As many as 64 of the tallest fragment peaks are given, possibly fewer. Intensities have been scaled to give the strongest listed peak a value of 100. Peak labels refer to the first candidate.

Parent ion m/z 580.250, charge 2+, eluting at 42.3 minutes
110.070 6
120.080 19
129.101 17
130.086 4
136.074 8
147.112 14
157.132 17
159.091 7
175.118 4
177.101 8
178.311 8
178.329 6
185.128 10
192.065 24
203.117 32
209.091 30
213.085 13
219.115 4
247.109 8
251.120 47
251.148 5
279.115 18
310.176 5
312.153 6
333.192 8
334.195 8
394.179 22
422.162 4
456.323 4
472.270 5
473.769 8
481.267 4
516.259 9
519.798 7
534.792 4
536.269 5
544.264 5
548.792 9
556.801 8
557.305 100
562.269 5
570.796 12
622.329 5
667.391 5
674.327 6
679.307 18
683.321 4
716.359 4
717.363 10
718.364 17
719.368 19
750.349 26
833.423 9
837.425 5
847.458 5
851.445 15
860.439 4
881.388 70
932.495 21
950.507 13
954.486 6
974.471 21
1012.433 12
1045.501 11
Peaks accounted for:
- y1, 147.11
- y6, 679.31
- y7, 750.35
- y8, 881.39
- y9, 1012.43
- b2, 279.12
- y1-H2O, 129.10
- y1-NH3, 130.09
- a2, 251.12
- Imm-F, 120.08
Proposed sequence: FMMANGEMTK
How sure: 0.99
Competing matches: -
Modifications: none | Molecular formula: C48H78N12O15S3 | Theoretical neutral mass: 1158.4872 Da | Cleavages seen: 5 of 9 | Neutral mass: 1158.485 Da | Order not shown by the fragments: N5-T9

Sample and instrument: Species listed for the study: Yarrowia lipolytica and Rhodotorula toruloides. Recorded for this sample: strain: IFO0880; material: cells; method: label-free data-dependent acquisition, Orbitrap Fusion Lumos. For digestion, trypsin was used. Fragmentation used: HCD.